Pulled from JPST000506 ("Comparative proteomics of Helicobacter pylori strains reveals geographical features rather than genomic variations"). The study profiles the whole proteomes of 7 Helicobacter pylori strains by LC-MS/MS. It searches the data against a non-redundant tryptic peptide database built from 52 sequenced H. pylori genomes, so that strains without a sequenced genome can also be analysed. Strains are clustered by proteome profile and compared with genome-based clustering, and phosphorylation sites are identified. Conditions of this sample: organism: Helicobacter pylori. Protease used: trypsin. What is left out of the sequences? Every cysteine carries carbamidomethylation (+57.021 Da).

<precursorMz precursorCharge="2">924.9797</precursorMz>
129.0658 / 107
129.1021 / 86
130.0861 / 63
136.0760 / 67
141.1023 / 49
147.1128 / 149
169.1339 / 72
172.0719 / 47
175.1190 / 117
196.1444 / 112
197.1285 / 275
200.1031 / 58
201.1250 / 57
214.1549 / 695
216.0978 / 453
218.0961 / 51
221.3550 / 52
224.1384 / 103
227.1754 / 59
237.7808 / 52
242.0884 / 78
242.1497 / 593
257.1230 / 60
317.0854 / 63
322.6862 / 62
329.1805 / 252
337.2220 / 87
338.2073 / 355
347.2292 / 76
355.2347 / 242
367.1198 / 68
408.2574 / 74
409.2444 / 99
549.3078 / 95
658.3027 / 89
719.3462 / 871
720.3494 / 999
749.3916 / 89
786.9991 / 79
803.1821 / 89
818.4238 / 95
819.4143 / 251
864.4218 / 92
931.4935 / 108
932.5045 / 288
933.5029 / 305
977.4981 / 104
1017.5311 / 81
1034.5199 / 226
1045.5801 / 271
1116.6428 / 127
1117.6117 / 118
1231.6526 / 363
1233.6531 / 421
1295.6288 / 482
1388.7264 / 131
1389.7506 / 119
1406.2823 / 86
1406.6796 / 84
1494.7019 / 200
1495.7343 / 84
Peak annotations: 147.1128: y1 +K, 347.2292: y3 +SI, 549.3078: y5 +MA, 749.3916: y7 +EA, 864.4218: y8 +D, 977.4981: y9 +L, 1034.5199: y10 +G, 1295.6288: y13 +GGF, 242.1497: b2 +QI, 355.2347: b3 +L, 129.1021: y1-H2O, 130.0861: y1-NH3, 224.1384: b2-H2O, 337.2220: b3-H2O, 338.2073: b3-NH3, 408.2574: b4-H2O, 409.2444: b4-NH3, 214.1549: a2, 257.1230: internal AQG
Candidates, best first:
1. QILAQGGFGLDEAMASIK [99%]
Modified residues: none
Formula: C81H133N21O26S
Calculated mass: 1847.9451 Da
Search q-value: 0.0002
Stretches of unproven order: Q1-I2, A4-Q5, G6-F8, E12-A13, M14-A15, S16-I17